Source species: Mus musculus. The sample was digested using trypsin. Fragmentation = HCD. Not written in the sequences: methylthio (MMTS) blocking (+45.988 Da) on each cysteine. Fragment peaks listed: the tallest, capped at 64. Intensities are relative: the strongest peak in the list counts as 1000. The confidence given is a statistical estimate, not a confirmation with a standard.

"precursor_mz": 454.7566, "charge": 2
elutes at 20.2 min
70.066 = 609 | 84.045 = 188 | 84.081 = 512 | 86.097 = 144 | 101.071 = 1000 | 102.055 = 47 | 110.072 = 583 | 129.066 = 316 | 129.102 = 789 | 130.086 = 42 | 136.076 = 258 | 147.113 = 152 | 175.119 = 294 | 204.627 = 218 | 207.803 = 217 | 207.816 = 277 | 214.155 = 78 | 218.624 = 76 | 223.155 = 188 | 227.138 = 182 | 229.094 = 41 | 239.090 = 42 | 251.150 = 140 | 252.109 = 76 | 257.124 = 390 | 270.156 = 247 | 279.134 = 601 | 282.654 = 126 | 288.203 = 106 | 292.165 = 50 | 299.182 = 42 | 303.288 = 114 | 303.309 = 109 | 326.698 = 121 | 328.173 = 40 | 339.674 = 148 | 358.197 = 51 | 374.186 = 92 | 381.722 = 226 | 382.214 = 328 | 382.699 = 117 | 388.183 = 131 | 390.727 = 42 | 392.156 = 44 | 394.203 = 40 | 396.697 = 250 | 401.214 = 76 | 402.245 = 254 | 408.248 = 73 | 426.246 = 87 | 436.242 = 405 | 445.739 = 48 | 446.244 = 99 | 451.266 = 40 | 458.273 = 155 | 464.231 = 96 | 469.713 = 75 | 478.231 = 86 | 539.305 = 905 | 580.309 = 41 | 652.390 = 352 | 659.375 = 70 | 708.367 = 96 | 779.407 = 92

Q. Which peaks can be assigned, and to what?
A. y1 +R 175.119, y2 +I 288.203, y3 +N 402.245, y4 +H 539.305, y4^2 270.156, y5 +I 652.390, y5^2 326.698, y6^2 +Q 390.727, y7^2 +A 426.246, b2 +GA 129.066, b3 +Q 257.124, y6-NH3^2 382.214, a2 101.071, p-NH3^2 446.244, int. IH-CO 223.155, int. IH 251.150, int. HN 252.109, imm(Q-NH3) 84.045, imm(L/I) 86.097, imm(H) 110.072

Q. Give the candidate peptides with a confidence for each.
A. GAQIHNIR (0.99)